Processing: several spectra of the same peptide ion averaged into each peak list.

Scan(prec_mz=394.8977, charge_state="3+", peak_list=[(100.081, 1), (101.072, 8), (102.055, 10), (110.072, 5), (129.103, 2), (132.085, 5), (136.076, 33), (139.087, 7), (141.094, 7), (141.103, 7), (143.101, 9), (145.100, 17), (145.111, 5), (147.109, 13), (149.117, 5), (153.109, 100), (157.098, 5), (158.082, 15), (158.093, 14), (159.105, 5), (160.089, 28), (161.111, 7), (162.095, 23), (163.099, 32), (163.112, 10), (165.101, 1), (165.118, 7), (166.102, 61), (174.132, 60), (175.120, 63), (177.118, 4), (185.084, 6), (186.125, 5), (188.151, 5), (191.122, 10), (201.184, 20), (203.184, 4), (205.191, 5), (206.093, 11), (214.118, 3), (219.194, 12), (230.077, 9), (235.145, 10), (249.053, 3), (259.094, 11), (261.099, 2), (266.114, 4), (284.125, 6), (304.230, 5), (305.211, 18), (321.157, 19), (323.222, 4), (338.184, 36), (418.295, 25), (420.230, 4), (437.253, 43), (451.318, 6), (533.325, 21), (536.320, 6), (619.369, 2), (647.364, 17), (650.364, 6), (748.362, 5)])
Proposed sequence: (+304.21)-LDNVVYR - firm
Modified residues: an iTRAQ 8-plex tag on the N-terminus | Molecular formula: C46[13C]7H87N14[15N]O15 | Monoisotopic mass: 1181.6711 Da | Matched intensity: 34% | Protein: Small ribosomal subunit protein uS4 (rpsD, P0A7V8) | Location: 98-104 | Organism: Escherichia coli | Order taken from the database: none
Peaks accounted for: immonium Y = 136.076, y1-NH3 = 158.093, y1 = 175.120, intact tag = 305.211, y2-NH3 = 321.157, y2 = 338.184, b1 = 418.295, y3 = 437.253, b2 = 533.325, y4 = 536.320, a3 = 619.369, b3 = 647.364, y5 = 650.364, y6-NH3 = 748.362

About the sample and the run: Sample species: Escherichia coli. For these spectra the fragmentation method was HCD.